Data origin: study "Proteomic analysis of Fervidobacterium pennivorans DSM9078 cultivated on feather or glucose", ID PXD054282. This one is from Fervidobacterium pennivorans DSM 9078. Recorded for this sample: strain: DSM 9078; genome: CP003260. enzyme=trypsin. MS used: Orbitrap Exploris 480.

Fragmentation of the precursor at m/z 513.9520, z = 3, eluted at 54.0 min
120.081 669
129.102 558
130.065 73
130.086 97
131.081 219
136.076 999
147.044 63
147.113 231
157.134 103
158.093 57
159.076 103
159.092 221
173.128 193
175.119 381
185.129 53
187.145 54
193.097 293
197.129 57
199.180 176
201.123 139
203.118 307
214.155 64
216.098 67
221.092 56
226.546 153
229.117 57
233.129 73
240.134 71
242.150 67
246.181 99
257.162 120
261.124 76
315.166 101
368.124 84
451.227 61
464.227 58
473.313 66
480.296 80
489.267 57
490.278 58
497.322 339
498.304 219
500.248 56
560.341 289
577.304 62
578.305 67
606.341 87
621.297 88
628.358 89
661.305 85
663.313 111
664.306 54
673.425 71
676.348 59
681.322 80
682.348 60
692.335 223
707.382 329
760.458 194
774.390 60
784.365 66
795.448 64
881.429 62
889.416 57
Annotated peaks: 147.113 y1 | 246.181 y2 | 173.128 y3²⁺ | 473.313 y5 | 560.341 y6 | 673.425 y7 | 760.458 y8 | 681.322 b5 | 129.102 y1-H2O | 130.086 y1-NH3 | 240.134 b2-H2O | 500.248 b4-H2O | 663.313 b5-H2O | 216.098 SGA internal | 315.166 SGAV internal | 136.076 imm Y
Suggested sequence: EKYPYVSISGAVVK (99%)
Modified residues: none
Chemical formula: C72H114N16O21
Cleavages seen: 8 of 13
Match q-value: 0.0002
From protein: Diguanylate cyclase (GGDEF) domain-containing protein (Ferpe_0472, H9UAR8)
Taxon: Fervidobacterium pennivorans
Observed mass: 1538.834 Da
Stretches of unproven order: E1-Y5, G10-A11